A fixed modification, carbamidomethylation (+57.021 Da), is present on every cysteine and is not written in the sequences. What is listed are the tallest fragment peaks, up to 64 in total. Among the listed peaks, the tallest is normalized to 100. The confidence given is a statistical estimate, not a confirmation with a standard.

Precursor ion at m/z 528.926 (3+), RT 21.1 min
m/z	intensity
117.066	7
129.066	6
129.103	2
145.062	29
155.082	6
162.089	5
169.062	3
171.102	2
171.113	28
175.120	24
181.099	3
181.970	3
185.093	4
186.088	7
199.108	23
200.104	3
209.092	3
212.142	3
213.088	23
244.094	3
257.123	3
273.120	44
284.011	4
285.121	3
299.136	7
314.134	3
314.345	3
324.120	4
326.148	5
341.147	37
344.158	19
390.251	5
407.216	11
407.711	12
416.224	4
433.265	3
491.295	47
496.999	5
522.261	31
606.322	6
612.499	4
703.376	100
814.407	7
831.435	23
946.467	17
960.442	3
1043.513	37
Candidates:
* SGQAPTPDQPDTSKR, 99%
Modifications: none
Intensity explained: 89%
Organism: Homo sapiens
Neutral mass: 1583.756 Da
Marked peaks: {"y1+": 175.120, "y3+": 390.251, "y4+": 491.295, "y5+": 606.322, "y6+": 703.376, "y7+": 831.435, "y7++": 416.224, "y8+": 946.467, "y9+": 1043.513, "y9++": 522.261, "b2+": 145.062, "b3+": 273.120, "b4+": 344.158, "y7-NH3+": 814.407, "y7-H2O++": 407.216, "y7-NH3++": 407.711, "b4-H2O+": 326.148, "a2+": 117.066, "int. PT-CO": 171.113, "int. PT-H2O": 181.099, "int. PD-CO": 185.093, "int. GQ": 186.088, "int. PT": 199.108, "int. QA": 200.104, "int. PD": 213.088, "int. DQ": 244.094, "int. GQA": 257.123, "int. TPD": 314.134, "int. PDQ": 341.147}

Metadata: The sample derives from Homo sapiens. Fragmentation technique: HCD.